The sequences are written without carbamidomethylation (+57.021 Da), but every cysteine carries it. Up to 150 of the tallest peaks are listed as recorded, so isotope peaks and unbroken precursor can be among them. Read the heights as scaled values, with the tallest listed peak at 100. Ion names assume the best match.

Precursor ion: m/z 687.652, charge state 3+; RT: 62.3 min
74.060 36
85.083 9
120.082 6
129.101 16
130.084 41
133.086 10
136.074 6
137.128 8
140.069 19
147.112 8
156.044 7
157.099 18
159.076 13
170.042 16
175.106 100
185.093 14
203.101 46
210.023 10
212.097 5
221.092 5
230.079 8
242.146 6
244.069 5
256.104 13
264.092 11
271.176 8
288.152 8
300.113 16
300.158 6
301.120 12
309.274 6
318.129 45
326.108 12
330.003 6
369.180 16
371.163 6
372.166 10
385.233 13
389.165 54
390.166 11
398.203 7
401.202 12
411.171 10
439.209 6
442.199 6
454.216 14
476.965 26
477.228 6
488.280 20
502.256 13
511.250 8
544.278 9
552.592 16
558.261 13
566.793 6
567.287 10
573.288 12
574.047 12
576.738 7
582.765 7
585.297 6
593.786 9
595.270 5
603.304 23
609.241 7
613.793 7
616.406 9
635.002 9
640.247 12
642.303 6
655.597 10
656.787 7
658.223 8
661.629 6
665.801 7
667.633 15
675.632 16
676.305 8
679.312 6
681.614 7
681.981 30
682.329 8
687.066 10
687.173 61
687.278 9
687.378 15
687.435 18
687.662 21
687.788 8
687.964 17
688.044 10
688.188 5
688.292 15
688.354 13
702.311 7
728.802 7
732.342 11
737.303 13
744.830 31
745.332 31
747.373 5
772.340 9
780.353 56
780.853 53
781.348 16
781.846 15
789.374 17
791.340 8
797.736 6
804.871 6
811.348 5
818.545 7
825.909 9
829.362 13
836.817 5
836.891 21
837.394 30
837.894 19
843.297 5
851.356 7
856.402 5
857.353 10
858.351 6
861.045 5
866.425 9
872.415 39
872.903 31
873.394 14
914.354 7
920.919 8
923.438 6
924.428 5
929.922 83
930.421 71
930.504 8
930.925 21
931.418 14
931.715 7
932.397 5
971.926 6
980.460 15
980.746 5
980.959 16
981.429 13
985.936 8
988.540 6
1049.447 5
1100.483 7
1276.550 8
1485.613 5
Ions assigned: no ion series assigned
Putative peptide: no confident match
Precursor neutral mass: 2059.934 Da

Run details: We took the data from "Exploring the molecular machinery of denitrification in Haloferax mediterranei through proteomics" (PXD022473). Source organism: Haloferax mediterranei ATCC 33500. Protein digestion was performed with trypsin. The method of fragmentation was CID.